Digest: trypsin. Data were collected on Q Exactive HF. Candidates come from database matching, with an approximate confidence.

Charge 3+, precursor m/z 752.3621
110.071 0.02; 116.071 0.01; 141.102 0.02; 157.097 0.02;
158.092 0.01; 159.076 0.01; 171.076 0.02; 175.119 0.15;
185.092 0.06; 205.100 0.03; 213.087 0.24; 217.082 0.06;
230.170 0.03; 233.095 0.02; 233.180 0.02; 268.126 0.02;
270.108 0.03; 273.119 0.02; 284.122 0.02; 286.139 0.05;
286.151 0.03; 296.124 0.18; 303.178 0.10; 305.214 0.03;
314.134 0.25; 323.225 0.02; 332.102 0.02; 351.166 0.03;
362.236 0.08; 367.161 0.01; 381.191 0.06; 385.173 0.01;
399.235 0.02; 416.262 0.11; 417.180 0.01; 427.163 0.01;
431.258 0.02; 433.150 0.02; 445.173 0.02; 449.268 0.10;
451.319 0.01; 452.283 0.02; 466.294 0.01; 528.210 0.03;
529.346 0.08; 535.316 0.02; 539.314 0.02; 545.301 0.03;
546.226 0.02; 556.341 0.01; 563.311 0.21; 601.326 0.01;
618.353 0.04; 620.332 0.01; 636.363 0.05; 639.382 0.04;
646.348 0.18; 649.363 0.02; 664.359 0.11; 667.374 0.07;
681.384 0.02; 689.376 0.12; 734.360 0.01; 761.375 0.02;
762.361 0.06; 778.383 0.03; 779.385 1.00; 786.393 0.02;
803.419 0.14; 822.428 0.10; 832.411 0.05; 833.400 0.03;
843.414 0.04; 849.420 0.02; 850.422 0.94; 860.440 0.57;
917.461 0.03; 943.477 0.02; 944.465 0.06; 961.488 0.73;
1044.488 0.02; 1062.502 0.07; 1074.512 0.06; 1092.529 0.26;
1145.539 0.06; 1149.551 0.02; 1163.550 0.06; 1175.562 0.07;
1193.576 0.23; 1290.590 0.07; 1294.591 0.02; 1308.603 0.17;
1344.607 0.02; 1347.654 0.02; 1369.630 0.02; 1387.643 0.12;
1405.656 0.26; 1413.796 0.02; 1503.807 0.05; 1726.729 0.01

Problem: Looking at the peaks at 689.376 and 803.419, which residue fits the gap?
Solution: gap=114.043; residue=asparagine (N); residue mass=114.043

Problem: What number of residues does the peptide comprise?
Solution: Its length is 18 residues.

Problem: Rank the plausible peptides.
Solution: [TMTpro]-GSNTDAPDTMTGNC[Carbamidomethyl]LLQR
How sure: 99%

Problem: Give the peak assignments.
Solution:
779.385	b5
850.422	b6
961.488	y8
860.440	y7
1405.656	y12
1092.529	y9
314.134	internal PDT
213.087	internal PD
1193.576	y10
563.311	b3
646.348	b4-18
296.124	internal PDT-18
1308.603	y11
175.119	y1
803.419	y6
1387.643	y12-18
689.376	y5
664.359	b4
416.262	y3
822.428	a6
303.178	y2
449.268	b2
529.346	y4
362.236	b1
1290.590	y11-18
1062.502	b8
1175.562	y10-18
185.092	internal PD-28
1145.539	b9-18
944.465	y8-17
1163.550	b9
217.082	internal TD
762.361	b5-17
1074.512	y9-18
636.363	a4
832.411	b6-18
843.414	y7-17
833.400	b6-17
305.214	intact tag
286.151	y2-17
545.301	b3-18
205.100	internal TM-28
786.393	y6-17
761.375	b5-18
431.258	b2-18
233.095	internal TM
332.102	internal GNC[Carbamidomethyl]
1044.488	b8-18
273.119	internal TGN
399.235	y3-17
284.122	internal DAP
1294.591	b10
445.173	internal PDTM
943.477	y8-18
433.150	internal TGNC[Carbamidomethyl]
546.226	internal PDTMT
535.316	a3
1726.729	b14
159.076	internal TG
158.092	y1-17
385.173	internal TDAP